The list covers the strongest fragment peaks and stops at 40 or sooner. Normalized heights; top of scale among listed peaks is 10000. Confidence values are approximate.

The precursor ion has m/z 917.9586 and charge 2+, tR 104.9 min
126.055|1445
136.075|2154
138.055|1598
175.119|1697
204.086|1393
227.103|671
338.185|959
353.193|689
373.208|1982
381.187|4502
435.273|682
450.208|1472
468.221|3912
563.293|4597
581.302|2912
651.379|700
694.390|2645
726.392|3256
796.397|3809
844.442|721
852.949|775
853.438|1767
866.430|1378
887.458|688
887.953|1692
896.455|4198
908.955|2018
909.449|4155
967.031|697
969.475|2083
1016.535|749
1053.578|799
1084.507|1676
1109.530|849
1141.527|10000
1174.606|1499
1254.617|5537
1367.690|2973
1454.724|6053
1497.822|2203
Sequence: [+43.0058]-SLHSLLGDQDGAYLFR - 99%
Calculated mass: 1833.9010 Da; Precursor error: +0.9 ppm; Explained intensity: 76%; Bond coverage: 11 of 15; Protein match: Axin-2 (AXIN2, Q9Y2T1); Residues: 81-96; Species: Homo sapiens; Precursor neutral mass: 1833.903 Da; Residues whose order the peaks leave open: Q9-D10, G11-Y13, L14-F15
Matched peaks:
175.12  y1
435.27  y3
726.39  y6
969.48  y8
1084.51  y9
1141.53  y10
1254.62  y11
1367.69  y12
1454.72  y13
796.40  y14++
852.95  y15++
381.19  b3
468.22  b4
581.30  b5
694.39  b6
866.43  b8
1109.53  b10
844.44  y15-NH3++
450.21  b4-H2O
563.29  b5-H2O
353.19  a3
908.96  parent-H2O++
909.45  parent-NH3++
338.19  internal LHS
136.08  Y immonium

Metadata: The sample was prepared from Homo sapiens. Experimental condition: strain: U2OS; extract: His10-SUMO-2 conjugate purification (denaturing). enzyme=trypsin. The peptide ions were fragmented by HCD.